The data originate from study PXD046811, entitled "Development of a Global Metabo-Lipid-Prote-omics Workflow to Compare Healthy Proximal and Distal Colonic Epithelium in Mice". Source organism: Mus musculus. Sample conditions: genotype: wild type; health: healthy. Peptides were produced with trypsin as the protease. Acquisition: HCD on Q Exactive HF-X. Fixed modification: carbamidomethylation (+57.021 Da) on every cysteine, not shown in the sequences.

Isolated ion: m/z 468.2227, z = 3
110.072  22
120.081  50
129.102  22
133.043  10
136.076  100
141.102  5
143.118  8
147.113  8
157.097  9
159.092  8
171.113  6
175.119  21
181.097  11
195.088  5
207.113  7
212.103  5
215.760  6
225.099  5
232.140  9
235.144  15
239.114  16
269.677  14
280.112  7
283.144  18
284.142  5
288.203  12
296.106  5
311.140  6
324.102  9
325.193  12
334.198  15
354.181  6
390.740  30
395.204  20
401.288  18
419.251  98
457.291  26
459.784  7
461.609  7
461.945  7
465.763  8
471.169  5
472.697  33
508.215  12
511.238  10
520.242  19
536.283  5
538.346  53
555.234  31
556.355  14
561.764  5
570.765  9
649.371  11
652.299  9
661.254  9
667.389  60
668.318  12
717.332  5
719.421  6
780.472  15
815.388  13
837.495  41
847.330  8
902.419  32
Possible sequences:
#1 VYTHSFLCYGR 0.99
Formula: C64H91N17O17S
Backbone bonds with an ion: 10 of 10
Protein's organism: Mus musculus
Residues the ladder does not order: none
Peaks accounted for:
y1: 175.119
y2: 232.140
y3: 395.204
y4: 555.234
y5: 668.318
y6: 815.388
y7: 902.419
y8++: 520.242
y9++: 570.765
y10++: 652.299
y8-H2O++: 511.238
y9-H2O++: 561.764
b6-H2O: 717.332
a2: 235.144
imm H: 110.072
imm F: 120.081
imm C(cam): 133.043
imm Y: 136.076
Looks chimeric with: VGIEHLLR [z=2] - b2 157.097, y2 288.203, y3 401.288, b5 536.283, y4 538.346, b6 649.371, y5 667.389, y6 780.472, y7 837.495